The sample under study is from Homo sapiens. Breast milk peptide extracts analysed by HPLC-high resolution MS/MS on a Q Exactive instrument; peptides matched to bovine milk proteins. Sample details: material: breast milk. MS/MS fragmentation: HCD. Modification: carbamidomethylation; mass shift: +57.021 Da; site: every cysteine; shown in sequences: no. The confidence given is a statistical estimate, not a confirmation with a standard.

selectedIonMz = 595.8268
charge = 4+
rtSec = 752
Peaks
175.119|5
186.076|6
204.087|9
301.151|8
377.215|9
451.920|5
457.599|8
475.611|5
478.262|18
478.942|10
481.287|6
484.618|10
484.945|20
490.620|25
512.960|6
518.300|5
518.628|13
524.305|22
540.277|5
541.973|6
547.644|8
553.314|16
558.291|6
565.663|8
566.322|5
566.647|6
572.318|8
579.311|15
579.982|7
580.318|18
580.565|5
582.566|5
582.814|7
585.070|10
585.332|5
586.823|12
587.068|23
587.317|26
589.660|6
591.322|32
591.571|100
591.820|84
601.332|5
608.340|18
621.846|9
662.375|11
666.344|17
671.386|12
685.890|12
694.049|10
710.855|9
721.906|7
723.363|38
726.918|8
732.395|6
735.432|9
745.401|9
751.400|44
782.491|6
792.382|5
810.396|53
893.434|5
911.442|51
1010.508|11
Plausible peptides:
  KGDKELRTGKEKVTSGSTTTTR (almost certain)
Modifications: none
Monoisotopic mass: 2379.2718 Da
Error: +2.7 ppm
Intensity explained: 69%
Bond coverage: 14 of 21
Protein match: Fibrinogen alpha chain (FGA, P02671)
Protein positions: 437-458
Precursor neutral mass: 2379.278 Da
Stretches of unproven order: K4-E5, L6-E11
Annotation:
mz,ion
175.119,y1
301.151,b3
377.215,y3
457.599,b12+++
478.262,y4
490.620,b13+++
524.305,b14+++
540.277,b5-H2O
553.314,b15+++
558.291,b5
572.318,b16+++
579.311,y5
591.322,precursor-H2O++++
591.571,precursor-NH3++++
591.820,precursor-NH3++++ isotope
601.332,b17+++
608.340,y17+++
621.846,b11++
666.344,y6
685.890,b12++
694.049,y19+++
723.363,y7
726.918,b13-NH3++
732.395,y20+++
735.432,b13++
751.400,y21+++
792.382,y8-H2O
810.396,y8
893.434,y9-H2O
911.442,y9
1010.508,y10